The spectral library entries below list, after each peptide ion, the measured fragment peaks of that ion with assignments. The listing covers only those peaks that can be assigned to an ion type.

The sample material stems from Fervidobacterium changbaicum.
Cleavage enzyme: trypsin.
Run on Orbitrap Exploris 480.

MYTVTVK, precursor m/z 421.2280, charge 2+
129.102	55	y1-H2O
130.086	32	y1-NH3
136.076	80	imm. Y
147.113	67	y1
173.129	29	internal-TV-CO
183.112	6	internal-TV-H2O
201.123	29	internal-TV
228.170	8	y2-H2O
237.124	5	internal-YT-CO
246.181	30	y2
247.108	9	internal-YT-H2O
265.119	11	internal-YT
267.116	100	a2
284.160	21	internal-TVT-H2O
295.110	7	b2
302.171	16	internal-TVT
347.228	41	y3
396.160	4	b3
446.297	13	y4
465.233	8	internal-YTVT
547.346	65	y5
692.398	12	y6-H2O
710.407	59	y6
Match confidence: 99%

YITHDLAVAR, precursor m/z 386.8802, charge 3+
136.075	100	imm. Y
158.092	7	y1-NH3
175.118	35	y1
246.155	9	y2
249.159	13	a2
345.226	9	y3
354.141	6	internal-THD
391.221	20	y7++
416.262	12	y4
441.740	10	y8++
529.344	12	y5
644.373	29	y6
Match confidence: 99%

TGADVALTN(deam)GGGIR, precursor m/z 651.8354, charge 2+
131.081	5	a2
159.076	46	b2
175.118	13	y1
187.108	5	internal-DV-CO
212.102	5	b3-H2O
215.102	4	internal-DV
230.114	16	b3
244.092	12	internal-GAD
286.139	7	internal-ADV
327.129	8	b4-H2O
343.163	4	internal-GADV
345.140	59	b4
426.198	8	b5-H2O
444.205	10	b5
459.267	48	y5
497.234	9	b6-H2O
515.248	6	b6
557.267	5	y6-NH3
574.295	34	y6
675.342	56	y7
788.426	52	y8
859.461	100	y9
958.530	17	y10
1073.557	17	y11
Match confidence: 99%

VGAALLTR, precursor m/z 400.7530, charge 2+
129.102	45	a2
157.096	42	b2
175.119	92	y1
200.103	7	internal-GAA
228.134	24	b3
259.139	11	y2-NH3
276.167	58	y2
313.186	6	internal-GAAL
389.253	22	y3
502.335	28	y4
573.367	36	y5
644.409	28	y6
701.430	100	y7
Match confidence: 99%